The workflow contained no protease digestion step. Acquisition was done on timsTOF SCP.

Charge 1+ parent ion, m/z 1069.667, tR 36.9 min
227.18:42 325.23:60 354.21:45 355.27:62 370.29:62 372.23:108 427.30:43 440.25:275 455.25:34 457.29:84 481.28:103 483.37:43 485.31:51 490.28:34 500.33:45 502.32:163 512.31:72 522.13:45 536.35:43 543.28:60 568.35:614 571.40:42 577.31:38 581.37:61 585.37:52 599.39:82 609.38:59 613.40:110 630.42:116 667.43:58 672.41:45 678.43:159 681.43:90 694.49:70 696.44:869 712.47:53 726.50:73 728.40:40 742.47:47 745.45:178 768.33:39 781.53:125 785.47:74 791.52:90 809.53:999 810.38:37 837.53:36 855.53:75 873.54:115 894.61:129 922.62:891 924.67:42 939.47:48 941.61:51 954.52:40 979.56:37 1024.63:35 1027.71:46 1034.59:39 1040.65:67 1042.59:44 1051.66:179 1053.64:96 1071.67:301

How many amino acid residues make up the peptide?
Length: 9 residues.

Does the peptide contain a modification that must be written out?
No.

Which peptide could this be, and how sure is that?
PVKDKKLLE
Probability: 99%

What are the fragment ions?
b7 809.53
b8 922.62
b6 696.44
b5 568.35
b4 440.25
prec-H2O 1051.66
y6 745.45
y4 502.32
b6-H2O 678.43
a8 894.61
a7 781.53
y5 630.42
y7 873.54
y5-NH3 613.40
internal-KDK 372.23
b7-H2O 791.52
y7-H2O 855.53
internal-KKL 370.29
internal-KLL 355.27
b3 325.23
internal-DKKL 485.31
internal-KKLL 483.37
internal-LL 227.18

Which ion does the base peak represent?
Peak at m/z 809.53, assigned b7: the first 7 residues (PVKDKKL), charge 1+.

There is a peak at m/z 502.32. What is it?
Peak at m/z 502.32, assigned y4: the last 4 residues (KLLE), charge 1+.

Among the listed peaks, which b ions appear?
b3, b4, b5, b6, b7 and b8.